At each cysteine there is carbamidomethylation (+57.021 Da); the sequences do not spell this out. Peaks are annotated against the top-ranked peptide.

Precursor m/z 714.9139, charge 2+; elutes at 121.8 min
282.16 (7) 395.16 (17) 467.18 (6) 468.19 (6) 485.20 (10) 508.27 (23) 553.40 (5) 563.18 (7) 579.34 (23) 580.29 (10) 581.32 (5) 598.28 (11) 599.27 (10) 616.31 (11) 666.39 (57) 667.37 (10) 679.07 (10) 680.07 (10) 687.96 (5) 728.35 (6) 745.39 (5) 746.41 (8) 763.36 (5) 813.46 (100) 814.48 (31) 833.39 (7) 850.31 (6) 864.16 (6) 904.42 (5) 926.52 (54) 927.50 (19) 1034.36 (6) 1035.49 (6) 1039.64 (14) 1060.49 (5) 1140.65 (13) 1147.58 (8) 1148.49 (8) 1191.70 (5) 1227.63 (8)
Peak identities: 282.16 is y2, 395.16 is y3, 485.20 is b5-H2O, 508.27 is y4, 579.34 is y5, 580.29 is y5 iso1, 598.28 is b6-H2O, 616.31 is b6, 666.39 is y6, 667.37 is y6 iso1, 745.39 is b7-H2O, 746.41 is b7-NH3, 763.36 is b7, 813.46 is y7, 814.48 is y7 iso1, 833.39 is b8-NH3, 850.31 is b8, 904.42 is b9-NH3, 926.52 is y8, 927.50 is y8 iso1, 1034.36 is b10, 1039.64 is y9, 1140.65 is y10, 1147.58 is b11, 1227.63 is y11
Top hit: NSSTLLFSALITR[Label:13C(6)]
Conf.: 99%
Also possible: nothing close
PTMs: a heavy SILAC label on R13
Formula: C57[13C]6H107N17O20
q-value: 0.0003
Source protein: tRNA (32-2'-O)-methyltransferase regulator THADA (THADA, Q6YHU6)
Protein positions: 1251-1263
Species: Homo sapiens
Precursor neutral mass: 1427.813 Da
Order not shown by the fragments: N1-S2, T12-R13

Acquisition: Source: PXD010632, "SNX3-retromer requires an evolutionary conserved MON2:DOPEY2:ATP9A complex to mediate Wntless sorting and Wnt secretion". The sample was sourced from Homo sapiens. Experimental condition: strain: RPE-1; material: cell lysate; extract: GFP nanotrap immunoprecipitation; silac channels: GFP (light), GFP-SNX3 (medium), GFP-SNX12 (heavy). Digestion protease: trypsin. Precursors were fragmented using CID; instrument: LTQ Orbitrap Velos. Fragments were measured at unit resolution, so match them within 0.5 m/z.